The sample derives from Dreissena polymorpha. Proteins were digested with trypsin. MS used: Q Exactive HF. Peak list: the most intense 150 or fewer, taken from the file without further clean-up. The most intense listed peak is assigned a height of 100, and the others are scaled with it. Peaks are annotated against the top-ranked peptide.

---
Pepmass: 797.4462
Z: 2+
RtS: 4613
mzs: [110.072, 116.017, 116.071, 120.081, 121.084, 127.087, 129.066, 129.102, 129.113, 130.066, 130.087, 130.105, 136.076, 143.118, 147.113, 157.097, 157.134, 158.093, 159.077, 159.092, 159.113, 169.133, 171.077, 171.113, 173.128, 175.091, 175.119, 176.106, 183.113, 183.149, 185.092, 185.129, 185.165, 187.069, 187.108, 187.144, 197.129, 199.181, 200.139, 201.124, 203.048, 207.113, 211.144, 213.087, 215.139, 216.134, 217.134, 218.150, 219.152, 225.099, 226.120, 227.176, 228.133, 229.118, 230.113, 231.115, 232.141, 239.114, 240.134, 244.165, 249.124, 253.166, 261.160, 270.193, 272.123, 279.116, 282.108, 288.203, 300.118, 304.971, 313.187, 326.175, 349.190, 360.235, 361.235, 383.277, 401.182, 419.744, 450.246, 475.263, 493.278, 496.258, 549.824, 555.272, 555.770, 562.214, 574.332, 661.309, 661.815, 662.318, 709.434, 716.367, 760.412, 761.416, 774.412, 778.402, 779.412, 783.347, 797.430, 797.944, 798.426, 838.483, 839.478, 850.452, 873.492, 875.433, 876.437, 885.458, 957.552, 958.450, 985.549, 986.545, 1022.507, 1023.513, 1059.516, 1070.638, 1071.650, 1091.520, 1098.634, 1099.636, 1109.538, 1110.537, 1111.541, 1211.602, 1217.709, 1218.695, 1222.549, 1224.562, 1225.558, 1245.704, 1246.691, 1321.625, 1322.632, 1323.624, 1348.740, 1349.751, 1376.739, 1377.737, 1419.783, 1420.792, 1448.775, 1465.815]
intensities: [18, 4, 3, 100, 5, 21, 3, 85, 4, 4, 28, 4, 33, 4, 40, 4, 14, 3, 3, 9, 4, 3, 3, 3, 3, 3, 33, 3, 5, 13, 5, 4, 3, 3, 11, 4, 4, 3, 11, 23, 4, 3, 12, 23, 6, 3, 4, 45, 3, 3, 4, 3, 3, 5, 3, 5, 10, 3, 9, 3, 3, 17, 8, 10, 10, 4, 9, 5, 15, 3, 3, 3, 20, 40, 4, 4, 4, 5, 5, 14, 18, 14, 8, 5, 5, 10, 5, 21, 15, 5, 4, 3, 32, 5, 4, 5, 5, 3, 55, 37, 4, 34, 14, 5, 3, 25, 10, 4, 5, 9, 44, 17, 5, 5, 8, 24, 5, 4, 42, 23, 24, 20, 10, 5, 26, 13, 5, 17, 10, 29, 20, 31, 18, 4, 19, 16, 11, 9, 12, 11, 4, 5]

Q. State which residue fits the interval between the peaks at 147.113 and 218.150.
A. The gap is 71.037, which matches alanine (A), residue mass 71.037.

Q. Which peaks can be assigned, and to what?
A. y1 147.113 | y2 218.150 | y3 349.190 | y4 496.258 | y7 885.458 | y11 1211.602 | b2 270.193 | b3 383.277 | b7 709.434 | b8 838.483 | b8^2 419.744 | b9 985.549 | b9^2 493.278 | b10 1098.634 | b10^2 549.824 | b11 1245.704 | b12 1376.739 | y1-H2O 129.102 | y1-NH3 130.087 | y2-H2O 200.139 | y2-NH3 201.124 | b2-NH3 253.166 | a9 957.552 | a10 1070.638 | a11 1217.709 | a12 1348.740 | internal-TGA 230.113 | immonium F 120.081 | immonium R 129.113 | immonium F+i 121.084 | y2+i 219.152 | b9+i 986.545 | a10+i 1071.650 | b10+i 1099.636 | a12+i 1349.751 | b12+i 1377.737

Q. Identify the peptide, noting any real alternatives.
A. {"LRLPTGAEFLFMAK": "99%"}

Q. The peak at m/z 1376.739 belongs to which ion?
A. m/z 1376.739 corresponds to b12, i.e. the first 12 residues (LRLPTGAEFLFM), charge 1+.